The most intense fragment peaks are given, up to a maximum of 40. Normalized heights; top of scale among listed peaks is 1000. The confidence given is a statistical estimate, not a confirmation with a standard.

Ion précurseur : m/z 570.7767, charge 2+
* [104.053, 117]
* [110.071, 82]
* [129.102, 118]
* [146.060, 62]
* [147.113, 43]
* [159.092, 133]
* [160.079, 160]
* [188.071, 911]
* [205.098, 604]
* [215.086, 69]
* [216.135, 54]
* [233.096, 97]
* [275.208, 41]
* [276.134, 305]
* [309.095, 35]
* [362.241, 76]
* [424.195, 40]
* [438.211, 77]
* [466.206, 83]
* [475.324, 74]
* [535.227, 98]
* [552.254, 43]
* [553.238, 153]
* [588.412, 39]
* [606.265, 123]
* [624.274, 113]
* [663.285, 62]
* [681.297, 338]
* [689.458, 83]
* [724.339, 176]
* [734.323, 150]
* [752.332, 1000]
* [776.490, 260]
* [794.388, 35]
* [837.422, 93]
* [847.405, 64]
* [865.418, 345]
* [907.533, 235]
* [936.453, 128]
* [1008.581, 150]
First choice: AEQHSAGAIAW
Probability correct: 99%
Modified residues: none; Monoisotopic mass: 1139.5360 Da; Bond coverage: 7 of 10; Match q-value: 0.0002; Neutral mass: 1139.539 Da
Peak annotations:
* [104.053, 117] ?
* [110.071, 82] Imm-H
* [129.102, 118] ?
* [146.060, 62] ?
* [147.113, 43] ?
* [159.092, 133] Imm-W
* [160.079, 160] ?
* [188.071, 911] ?
* [205.098, 604] y1
* [215.086, 69] ?
* [216.135, 54] ?
* [233.096, 97] ?
* [275.208, 41] ?
* [276.134, 305] y2
* [309.095, 35] ?
* [362.241, 76] ?
* [424.195, 40] int. QHSA
* [438.211, 77] a4
* [466.206, 83] b4
* [475.324, 74] ?
* [535.227, 98] b5-H2O
* [552.254, 43] ?
* [553.238, 153] b5
* [588.412, 39] ?
* [606.265, 123] b6-H2O
* [624.274, 113] b6
* [663.285, 62] b7-H2O
* [681.297, 338] b7
* [689.458, 83] ?
* [724.339, 176] a8
* [734.323, 150] b8-H2O
* [752.332, 1000] b8
* [776.490, 260] ?
* [794.388, 35] y8-H2O
* [837.422, 93] a9
* [847.405, 64] b9-H2O
* [865.418, 345] b9
* [907.533, 235] ?
* [936.453, 128] b10
* [1008.581, 150] ?

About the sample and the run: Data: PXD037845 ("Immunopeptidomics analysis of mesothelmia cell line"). The sample analysed here came from Homo sapiens. Protease treatment was omitted before the peptides were measured. The instrument in this experiment was Orbitrap Fusion.